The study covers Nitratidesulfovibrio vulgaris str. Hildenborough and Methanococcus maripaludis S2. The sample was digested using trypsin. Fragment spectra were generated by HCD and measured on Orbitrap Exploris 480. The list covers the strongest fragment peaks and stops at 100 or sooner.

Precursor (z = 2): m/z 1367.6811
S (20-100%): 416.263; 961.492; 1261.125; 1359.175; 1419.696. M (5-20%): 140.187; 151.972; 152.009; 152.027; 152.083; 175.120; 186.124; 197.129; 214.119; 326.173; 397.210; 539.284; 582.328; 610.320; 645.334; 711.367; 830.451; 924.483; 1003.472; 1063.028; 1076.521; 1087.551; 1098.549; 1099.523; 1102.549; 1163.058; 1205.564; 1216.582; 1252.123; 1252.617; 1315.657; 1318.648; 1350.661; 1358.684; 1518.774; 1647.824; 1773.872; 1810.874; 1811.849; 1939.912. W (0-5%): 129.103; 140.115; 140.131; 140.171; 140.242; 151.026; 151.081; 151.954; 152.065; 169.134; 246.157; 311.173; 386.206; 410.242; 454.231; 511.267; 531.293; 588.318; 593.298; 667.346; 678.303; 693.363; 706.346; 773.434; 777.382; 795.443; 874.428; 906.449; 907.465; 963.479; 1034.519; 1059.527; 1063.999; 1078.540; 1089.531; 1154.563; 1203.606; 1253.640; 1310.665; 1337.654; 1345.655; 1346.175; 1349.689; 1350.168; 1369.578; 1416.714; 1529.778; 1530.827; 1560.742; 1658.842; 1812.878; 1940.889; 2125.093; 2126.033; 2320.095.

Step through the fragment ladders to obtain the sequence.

Given a precursor m/z of 1367.6811 and a charge of 2+, the neutral mass equals 2733.348 Da.

y ladder as read from the C-terminus, with water plus a proton (19.018) as the base:
y1 175.120: +156.102 = R
y2 246.157: +71.037 = A
y4 416.263: +170.106 = a mass that would fit A + V, or G + L/I
y5 531.293: +115.030 = D
y6 588.318: +57.025 = G
y7 645.334: +57.016 = G
y8 773.434: +128.100 = K
y9 830.451: +57.017 = G
y10 961.492: +131.041 = M
y11 1076.521: +115.029 = D
y12 1205.564: +129.043 = E
y13 1318.648: +113.084 = L/I
y14 1419.696: +101.048 = T
y15 1518.774: +99.078 = V
y16 1647.824: +129.050 = E
y17 1810.874: +163.050 = Y
y18 1939.912: +129.038 = E
The whole peptide (MH+) lies 794.44 above the last y ion, matching a gap of unknown composition

b-ion series, N-terminus onward, starting at 1.007 (a proton):
b2 214.119: +213.112 = a mass that would fit G + R, or N + V
b3 311.173: +97.054 = P
b4 410.242: +99.069 = V
b5 539.284: +129.042 = E
b6 610.320: +71.036 = A
b7 667.346: +57.026 = G
b8 795.443: +128.097 = K
b9 924.483: +129.040 = E
b10 1087.551: +163.068 = Y
b11 1216.582: +129.031 = E
b12 1315.657: +99.075 = V
b13 1416.714: +101.057 = T
b14 1529.778: +113.064 = L/I

Partial sequence: <213.112>PVEAGKEYEVTLEDMGKGGD<170.106>AR. Read L as L or I.

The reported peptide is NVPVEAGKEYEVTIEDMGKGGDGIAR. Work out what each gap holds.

- NV: calculated 213.111, observed 213.112
- GI: calculated 170.106, observed 170.106
The peptide's calculated mass is 2733.328 Da.

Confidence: 99%
Ions assigned: 169.134 (VP-CO internal); 175.120 (y1); 186.124 (a2); 197.129 (VP internal); 214.119 (b2); 246.157 (y2); 311.173 (b3); 326.173 (PVE internal); 386.206 (EAGK internal); 397.210 (PVEA internal); 410.242 (b4); 416.263 (y4); 454.231 (PVEAG internal); 531.293 (y5); 539.284 (b5); 582.328 (a6); 588.318 (y6); 593.298 (b6-NH3); 610.320 (b6); 645.334 (y7); 667.346 (b7); 773.434 (y8); 795.443 (b8); 830.451 (y9); 907.465 (b9-NH3); 924.483 (b9); 961.492 (y10); 1034.519 (y19(2+)); 1063.028 (y20(2+)); 1076.521 (y11); 1087.551 (b10); 1089.531 (y21-H2O(2+)); 1098.549 (y21(2+)); 1102.549 (b21(2+)); 1154.563 (y22-NH3(2+)); 1163.058 (y22(2+)); 1203.606 (y23-H2O(2+)); 1205.564 (y12); 1216.582 (b11); 1252.123 (y24-H2O(2+)); 1252.617 (y24-NH3(2+)); 1261.125 (y24(2+)); 1310.665 (y25(2+)); 1315.657 (b12); 1318.648 (y13); 1358.684 (precursor-H2O(2+)); 1359.175 (precursor-NH3(2+)); 1416.714 (b13); 1419.696 (y14); 1518.774 (y15); 1529.778 (b14); 1647.824 (y16); 1658.842 (b15); 1773.872 (b16); 1810.874 (y17); 1939.912 (y18)